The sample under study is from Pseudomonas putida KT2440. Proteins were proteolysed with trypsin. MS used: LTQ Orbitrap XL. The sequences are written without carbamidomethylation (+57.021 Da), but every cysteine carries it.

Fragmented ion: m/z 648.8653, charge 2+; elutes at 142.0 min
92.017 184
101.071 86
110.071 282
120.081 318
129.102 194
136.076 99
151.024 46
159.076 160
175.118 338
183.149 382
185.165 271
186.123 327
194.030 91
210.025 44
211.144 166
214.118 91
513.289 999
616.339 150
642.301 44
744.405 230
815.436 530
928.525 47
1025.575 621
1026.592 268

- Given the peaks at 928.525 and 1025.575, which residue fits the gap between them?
  The gap amounts to 97.050; the matching residue is proline (P) at residue mass 97.053.

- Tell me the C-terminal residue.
  Arginine, written R.

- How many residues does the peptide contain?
  Residues: 12.

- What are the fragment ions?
  - 513.289: y9++
- 1025.575: y9+
- 815.436: y7+
- 183.149: int(LP-CO)
- 175.118: y1+
- 744.405: y6+
- 211.144: int(LP)
- 159.076: b2+
- 616.339: y5+
- 101.071: imm. Q
- 928.525: y8+

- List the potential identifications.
  TGLPLAQLQEAR, probability 99%

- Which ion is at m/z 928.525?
  m/z 928.525 is due to y8+, that is, the last 8 residues (LAQLQEAR), charge 1+.

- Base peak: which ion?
  m/z 513.289 is assigned as y9++, that is, the last 9 residues (PLAQLQEAR), charge 2+.

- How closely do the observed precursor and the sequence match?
  Expected m/z 648.8672; deviation -2.9 ppm.